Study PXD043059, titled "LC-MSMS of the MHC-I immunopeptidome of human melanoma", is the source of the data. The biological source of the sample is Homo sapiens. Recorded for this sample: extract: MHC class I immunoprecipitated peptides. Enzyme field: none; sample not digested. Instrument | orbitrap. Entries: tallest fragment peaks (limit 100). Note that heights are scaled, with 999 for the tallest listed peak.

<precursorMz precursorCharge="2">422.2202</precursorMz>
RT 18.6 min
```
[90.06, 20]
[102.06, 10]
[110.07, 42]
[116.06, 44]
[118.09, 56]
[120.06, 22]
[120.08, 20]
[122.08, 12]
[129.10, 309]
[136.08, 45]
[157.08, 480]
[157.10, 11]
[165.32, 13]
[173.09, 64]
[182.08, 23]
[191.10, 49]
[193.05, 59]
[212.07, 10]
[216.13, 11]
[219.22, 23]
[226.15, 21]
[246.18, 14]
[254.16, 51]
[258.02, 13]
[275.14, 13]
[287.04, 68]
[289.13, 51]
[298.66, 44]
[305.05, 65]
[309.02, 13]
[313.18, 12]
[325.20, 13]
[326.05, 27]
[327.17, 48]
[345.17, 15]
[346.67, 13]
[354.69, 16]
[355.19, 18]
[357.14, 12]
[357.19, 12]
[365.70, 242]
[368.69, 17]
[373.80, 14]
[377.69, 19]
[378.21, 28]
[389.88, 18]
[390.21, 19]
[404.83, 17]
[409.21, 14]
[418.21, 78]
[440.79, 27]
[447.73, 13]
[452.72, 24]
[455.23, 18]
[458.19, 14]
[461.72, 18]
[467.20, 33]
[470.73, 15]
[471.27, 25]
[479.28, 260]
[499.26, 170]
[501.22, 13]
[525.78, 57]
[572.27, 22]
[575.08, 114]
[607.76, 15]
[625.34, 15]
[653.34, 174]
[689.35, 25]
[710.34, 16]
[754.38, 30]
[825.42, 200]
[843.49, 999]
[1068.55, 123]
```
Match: GPRSTPGTA
Certainty: high
Runners-up: n/a
Formula: C34H58N12O13 | Intensity explained: 15% | Species: Homo sapiens | Observed mass: 842.426 Da
Fragment assignments:
- y1, 90.06
- y2, 191.10
- y4, 345.17
- y7, 689.35
- b5, 499.26
- b6^2, 298.66
- b7, 653.34
- b7^2, 327.17
- b8, 754.38
- b8^2, 377.69
- y2-H2O, 173.09
- b8-H2O^2, 368.69
- a5, 471.27
- a7, 625.34